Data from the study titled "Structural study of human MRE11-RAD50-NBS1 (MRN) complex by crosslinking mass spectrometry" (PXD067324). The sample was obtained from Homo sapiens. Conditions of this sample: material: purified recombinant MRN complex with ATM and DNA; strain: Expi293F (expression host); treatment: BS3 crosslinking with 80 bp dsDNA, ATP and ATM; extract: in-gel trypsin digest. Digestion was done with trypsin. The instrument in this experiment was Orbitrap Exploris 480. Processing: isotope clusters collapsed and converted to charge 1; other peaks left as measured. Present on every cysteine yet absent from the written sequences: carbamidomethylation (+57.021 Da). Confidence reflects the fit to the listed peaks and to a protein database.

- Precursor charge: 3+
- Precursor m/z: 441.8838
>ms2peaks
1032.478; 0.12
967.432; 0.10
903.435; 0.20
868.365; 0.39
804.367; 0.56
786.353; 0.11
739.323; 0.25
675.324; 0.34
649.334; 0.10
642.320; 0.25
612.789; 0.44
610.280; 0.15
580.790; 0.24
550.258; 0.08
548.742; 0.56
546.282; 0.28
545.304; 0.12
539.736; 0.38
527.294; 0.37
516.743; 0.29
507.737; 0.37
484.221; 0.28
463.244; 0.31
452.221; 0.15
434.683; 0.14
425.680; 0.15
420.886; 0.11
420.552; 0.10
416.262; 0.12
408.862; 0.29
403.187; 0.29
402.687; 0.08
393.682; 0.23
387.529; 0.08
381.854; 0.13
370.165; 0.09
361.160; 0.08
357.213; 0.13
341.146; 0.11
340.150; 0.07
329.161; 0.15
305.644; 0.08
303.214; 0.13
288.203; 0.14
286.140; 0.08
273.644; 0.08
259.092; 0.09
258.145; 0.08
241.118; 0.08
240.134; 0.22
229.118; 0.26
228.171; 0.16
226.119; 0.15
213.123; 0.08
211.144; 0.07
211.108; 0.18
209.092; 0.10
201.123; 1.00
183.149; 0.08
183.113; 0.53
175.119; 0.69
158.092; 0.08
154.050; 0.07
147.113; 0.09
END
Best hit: VKEVEEM[Oxidation]CKR - 99%
Theoretical neutral mass: 1322.6323 Da
Bond coverage: 9 of 9
Protein: Serine-protein kinase ATM (ATM, Q13315)
Observed mass: 1322.630 Da
Peak annotations: 158.09: y1-NH3, 175.12: y1, 211.14: b2-NH3, 228.17: b2, 273.64: y4-CH4SO++, 303.21: y2, 305.64: y4++, 357.21: b3, 361.16: y5-H2O++, 370.17: y5++, 402.69: y6-CH4SO++, 408.86: y9+++, 420.55: prec-CH4SO+++, 420.89: prec-CH4SO+++ M+1, 425.68: y6-H2O++, 434.68: y6++, 452.22: y7-CH4SO++, 463.24: y3, 484.22: y7++, 516.74: y8-CH4SO++, 539.74: y8-H2O++, 546.28: y4-CH4SO, 548.74: y8++, 580.79: y9-CH4SO++, 610.28: y4, 612.79: y9++, 675.32: y5-CH4SO, 739.32: y5, 804.37: y6-CH4SO, 868.37: y6, 903.44: y7-CH4SO, 967.43: y7, 1032.48: y8-CH4SO